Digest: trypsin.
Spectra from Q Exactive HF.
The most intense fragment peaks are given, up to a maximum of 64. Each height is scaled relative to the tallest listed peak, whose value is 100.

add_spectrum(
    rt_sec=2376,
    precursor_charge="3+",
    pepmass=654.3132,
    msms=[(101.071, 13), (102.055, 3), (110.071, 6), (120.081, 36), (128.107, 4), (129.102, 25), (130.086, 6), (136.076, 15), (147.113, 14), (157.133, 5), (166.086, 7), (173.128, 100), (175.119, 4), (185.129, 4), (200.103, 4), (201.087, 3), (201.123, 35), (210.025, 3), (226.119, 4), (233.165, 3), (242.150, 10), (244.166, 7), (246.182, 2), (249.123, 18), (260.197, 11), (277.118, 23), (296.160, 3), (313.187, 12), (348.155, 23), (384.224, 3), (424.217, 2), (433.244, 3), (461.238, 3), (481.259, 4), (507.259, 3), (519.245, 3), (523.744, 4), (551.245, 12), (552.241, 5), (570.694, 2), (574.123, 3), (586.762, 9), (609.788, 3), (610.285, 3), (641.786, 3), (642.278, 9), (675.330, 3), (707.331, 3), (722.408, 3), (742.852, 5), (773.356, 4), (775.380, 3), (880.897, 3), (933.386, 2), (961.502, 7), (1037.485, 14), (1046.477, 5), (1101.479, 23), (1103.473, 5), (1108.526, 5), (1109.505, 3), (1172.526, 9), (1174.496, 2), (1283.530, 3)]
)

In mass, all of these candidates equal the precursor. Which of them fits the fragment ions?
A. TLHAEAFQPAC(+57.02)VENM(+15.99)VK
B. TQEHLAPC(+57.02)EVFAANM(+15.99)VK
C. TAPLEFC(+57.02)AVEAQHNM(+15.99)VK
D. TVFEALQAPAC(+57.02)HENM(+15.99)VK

Answer D: TVFEALQAPAC(+57.02)HENM(+15.99)VK. The matched b and y ions number 3 for A, 3 for B, 3 for C and 13 for D.

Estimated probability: 99%
Labelled peaks: 147.113 is y(1)+; 246.182 is y(2)+; 507.259 is y(4)+; 773.356 is y(6)+; 933.386 is y(7)+; 1101.479 is y(9)+; 551.245 is y(9)++; 1172.526 is y(10)+; 586.762 is y(10)++; 707.331 is y(12)++; 742.852 is y(13)++; 880.897 is y(15)++; 201.123 is b(2)+; 129.102 is y(1)-H2O+; 130.086 is y(1)-NH3+; 1037.485 is y(9)-CH4SO+; 519.245 is y(9)-CH4SO++; 1283.530 is y(11)-NH3+; 641.786 is y(11)-H2O++; 642.278 is y(11)-NH3++; 675.330 is y(12)-CH4SO++; 173.128 is a(2)+; 157.133 is int(AL-CO); 185.129 is int(AL); 200.103 is int(QA); 201.087 is int(EA); 242.150 is int(LQ); 249.123 is int(FE-CO); 277.118 is int(FE); 313.187 is int(ALQ); 348.155 is int(FEA); 384.224 is int(ALQA); 461.238 is int(FEAL); 101.071 is immonium Q; 102.055 is immonium E; 110.071 is immonium H; 120.081 is immonium F